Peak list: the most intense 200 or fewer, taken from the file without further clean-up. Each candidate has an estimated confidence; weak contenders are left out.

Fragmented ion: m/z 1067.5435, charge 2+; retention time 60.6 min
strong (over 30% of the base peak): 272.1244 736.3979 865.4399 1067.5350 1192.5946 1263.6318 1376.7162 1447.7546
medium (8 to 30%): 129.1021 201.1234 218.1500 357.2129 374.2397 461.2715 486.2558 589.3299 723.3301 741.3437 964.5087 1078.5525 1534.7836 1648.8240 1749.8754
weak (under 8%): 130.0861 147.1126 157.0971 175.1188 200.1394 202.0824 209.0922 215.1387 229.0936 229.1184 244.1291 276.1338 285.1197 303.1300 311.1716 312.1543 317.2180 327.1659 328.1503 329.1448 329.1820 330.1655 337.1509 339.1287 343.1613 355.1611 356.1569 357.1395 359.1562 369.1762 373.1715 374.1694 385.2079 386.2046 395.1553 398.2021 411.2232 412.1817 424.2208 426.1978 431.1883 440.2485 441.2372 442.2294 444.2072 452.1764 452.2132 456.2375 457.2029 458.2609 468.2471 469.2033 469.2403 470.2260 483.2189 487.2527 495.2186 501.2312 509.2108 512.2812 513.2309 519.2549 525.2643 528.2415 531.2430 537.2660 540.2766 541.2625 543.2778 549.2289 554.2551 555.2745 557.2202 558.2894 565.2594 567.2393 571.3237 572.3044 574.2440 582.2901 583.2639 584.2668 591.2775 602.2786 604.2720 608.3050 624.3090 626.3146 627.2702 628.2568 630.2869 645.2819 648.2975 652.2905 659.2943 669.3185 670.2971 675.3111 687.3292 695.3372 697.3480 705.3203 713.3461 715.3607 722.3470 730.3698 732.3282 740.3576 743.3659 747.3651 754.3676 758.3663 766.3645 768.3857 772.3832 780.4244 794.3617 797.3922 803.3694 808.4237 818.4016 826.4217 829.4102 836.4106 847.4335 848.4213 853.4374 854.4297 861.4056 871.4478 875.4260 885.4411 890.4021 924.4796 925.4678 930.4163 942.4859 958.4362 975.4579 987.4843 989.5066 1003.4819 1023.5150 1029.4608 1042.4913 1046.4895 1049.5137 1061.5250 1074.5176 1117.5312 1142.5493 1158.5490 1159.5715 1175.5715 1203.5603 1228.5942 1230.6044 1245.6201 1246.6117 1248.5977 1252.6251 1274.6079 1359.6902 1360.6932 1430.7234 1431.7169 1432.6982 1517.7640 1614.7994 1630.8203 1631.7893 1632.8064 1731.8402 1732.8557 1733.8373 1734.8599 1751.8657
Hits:
#1 GVDITNSALANNVEFQSGVAK: secure, 99%
Modified residues: none
Backbone bonds with an ion: 19 of 20
Measured neutral mass: 2133.072 Da
Interpreted peaks: 147.1126 y1; 218.1500 y2; 317.2180 y3; 374.2397 y4; 461.2715 y5; 589.3299 y6; 736.3979 y7; 865.4399 y8; 964.5087 y9; 1078.5525 y10; 1192.5946 y11; 1263.6318 y12; 1376.7162 y13; 1447.7546 y14; 1534.7836 y15; 1648.8240 y16; 1749.8754 y17; 157.0971 b2; 272.1244 b3; 385.2079 b4; 486.2558 b5; 687.3292 b7; 758.3663 b8; 871.4478 b9; 942.4859 b10; 130.0861 y1-NH3; 200.1394 y2-H2O; 201.1234 y2-NH3; 357.2129 y4-NH3; 571.3237 y6-H2O; 572.3044 y6-NH3; 847.4335 y8-H2O; 848.4213 y8-NH3; 1061.5250 y10-NH3; 1175.5715 y11-NH3; 1245.6201 y12-H2O; 1246.6117 y12-NH3; 1359.6902 y13-NH3; 1430.7234 y14-NH3; 1517.7640 y15-NH3; 1630.8203 y16-H2O; 1631.7893 y16-NH3; 1732.8557 y17-NH3; 468.2471 b5-H2O; 582.2901 b6-H2O; 669.3185 b7-H2O; 670.2971 b7-NH3; 740.3576 b8-H2O; 741.3437 b8-NH3; 853.4374 b9-H2O; 854.4297 b9-NH3; 924.4796 b10-H2O; 925.4678 b10-NH3; 1252.6251 b13-NH3; 129.1021 a2; 244.1291 a3; 458.2609 a5; 730.3698 a8; 1067.5350 prec^2; 202.0824 internal NS; 215.1387 internal IT; 229.0936 internal NN; 229.1184 internal DI; 276.1338 internal FQ; 285.1197 internal TNS-H2O; 303.1300 internal TNS; 311.1716 internal ITN-H2O; 312.1543 internal DIT-H2O; 329.1820 internal ITN; 330.1655 internal DIT; 343.1613 internal NVE; 374.1694 internal TNSA; 386.2046 internal NSAL; 444.2072 internal DITN; 457.2029 internal NNVE; 1360.6932 y13-NH3+i; 1431.7169 y14-NH3+i; 1632.8064 y16-NH3+i

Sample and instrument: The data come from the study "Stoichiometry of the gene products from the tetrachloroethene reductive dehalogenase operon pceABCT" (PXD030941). Proteolysis: trypsin. The mass spectrometer used for acquisition was Orbitrap Exploris 480.